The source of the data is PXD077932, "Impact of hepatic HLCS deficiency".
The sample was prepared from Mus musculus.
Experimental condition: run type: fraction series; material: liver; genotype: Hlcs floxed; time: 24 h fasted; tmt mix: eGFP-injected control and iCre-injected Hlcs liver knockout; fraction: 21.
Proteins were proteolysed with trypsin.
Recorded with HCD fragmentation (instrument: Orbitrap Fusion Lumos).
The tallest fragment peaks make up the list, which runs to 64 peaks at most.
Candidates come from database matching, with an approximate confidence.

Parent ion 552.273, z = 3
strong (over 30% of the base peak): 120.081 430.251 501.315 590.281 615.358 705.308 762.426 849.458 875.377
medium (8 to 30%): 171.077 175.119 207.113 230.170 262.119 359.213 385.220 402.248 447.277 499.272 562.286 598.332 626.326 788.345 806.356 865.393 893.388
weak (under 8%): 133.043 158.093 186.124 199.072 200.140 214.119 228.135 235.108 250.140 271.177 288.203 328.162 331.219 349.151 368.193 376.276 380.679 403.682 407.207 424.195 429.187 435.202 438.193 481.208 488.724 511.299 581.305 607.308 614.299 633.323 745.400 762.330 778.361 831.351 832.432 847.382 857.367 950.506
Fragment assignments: 175.119: y_1+, 288.203: y_2+, 402.248: y_3+, 501.315: y_4+, 615.358: y_5+, 762.426: y_6+, 849.458: y_7+, 950.506: y_8+, 359.213: b_1+, 430.251: b_2+, 590.281: b_3+, 705.308: b_4+, 806.356: b_5+, 893.388: b_6+, 158.093: y_1-NH3+, 271.177: y_2-NH3+, 385.220: y_3-NH3+, 598.332: y_5-NH3+, 745.400: y_6-NH3+, 832.432: y_7-NH3+, 788.345: b_5-H2O+, 875.377: b_6-H2O+, 331.219: a_1+, 562.286: a_3+, 778.361: a_5+, 865.393: a_6+, 186.124: internal NV-CO, 200.140: internal NL-CO, 207.113: internal SF-CO, 214.119: internal NV, 228.135: internal NL, 235.108: internal SF, 262.119: internal FN, 328.162: internal NVN, 349.151: internal SFN, 120.081: F immonium, 133.043: C(cam) immonium, 230.170: intact tag
Assignment: (tmt)-EAC(cam)DTSFNVNLR
Match probability: 99%
Next best: n/a
Mods: a TMT 6/10/11-plex tag on the N-terminus and carbamidomethylation on C3
Formula: C66[13C]4H112N19[15N]O24S
Calculated mass: 1653.7984 Da
Share of listed intensity explained: 82%
Cleavages seen: 11 of 11
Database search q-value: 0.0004
Source protein: L-xylulose reductase (Dcxr, Q91X52)
Residues: 98-109
Organism: Mus musculus
Order not fixed by the main ion series: none